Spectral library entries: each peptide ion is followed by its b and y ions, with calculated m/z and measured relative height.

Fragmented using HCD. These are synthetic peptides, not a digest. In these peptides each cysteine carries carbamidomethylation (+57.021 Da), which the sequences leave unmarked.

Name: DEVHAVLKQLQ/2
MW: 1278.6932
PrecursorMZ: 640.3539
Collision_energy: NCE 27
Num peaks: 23
147.076 33 y1+
245.077 23 b2+
260.160 22 y2+
344.145 7 b3+
388.219 12 y3+
446.748 2 b8++
468.785 66 y8++
481.204 40 b4+
510.777 37 b9++
516.314 20 y4+
518.319 34 y9++
552.241 45 b5+
567.319 100 b10++
582.840 8 y10++
629.398 21 y5+
651.310 68 b6+
728.466 20 y6+
764.394 68 b7+
799.504 27 y7+
892.489 19 b8+
936.562 12 y8+
1020.547 14 b9+
1133.631 9 b10+

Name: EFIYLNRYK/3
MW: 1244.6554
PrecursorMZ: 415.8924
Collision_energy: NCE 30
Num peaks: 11
147.113 14 y1+
277.118 2 b2+
290.664 7 y4++
310.176 3 y2+
347.206 36 y5++
428.737 100 y6++
466.277 5 y3+
485.279 22 y7++
580.320 74 y4+
693.404 66 y5+
856.468 31 y6+

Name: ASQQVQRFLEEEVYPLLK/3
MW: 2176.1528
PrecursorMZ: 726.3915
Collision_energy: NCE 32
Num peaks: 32
147.113 21 y1+
159.076 12 b2+
260.197 26 y2+
287.135 6 b3+
373.281 4 y3+
399.714 20 b7++
415.194 16 b4+
470.334 100 y4+
473.249 13 b8++
514.262 12 b5+
529.791 6 b9++
594.312 8 b10++
633.397 50 y5+
642.321 4 b6+
658.833 8 b11++
723.355 8 b12++
732.465 32 y6+
768.427 18 y12++
798.422 14 b7+
832.456 46 y13++
861.508 27 y7+
881.991 43 y14++
945.490 19 b8+
946.020 47 y15++
990.551 30 y8+
1010.049 11 y16++
1053.565 4 y17++
1058.574 16 b9+
1119.593 33 y9+
1187.617 10 b10+
1232.677 5 y10+
1316.659 2 b11+

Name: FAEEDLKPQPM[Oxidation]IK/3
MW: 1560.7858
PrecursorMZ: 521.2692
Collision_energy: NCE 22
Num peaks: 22
147.113 1 y1+
219.113 23 b2+
260.197 1 y2+
348.155 4 b3+
365.202 4 y6++
417.206 1 b7++
429.249 3 y7++
477.198 1 b4+
485.791 9 y8++
504.285 2 y4+
543.305 10 y9++
592.225 3 b5+
607.826 23 y10++
632.344 1 y5+
651.805 1 b11++
672.347 100 y11++
705.309 1 b6+
707.866 38 y12++
729.396 8 y6+
833.404 1 b7+
857.491 1 y7+
970.575 1 y8+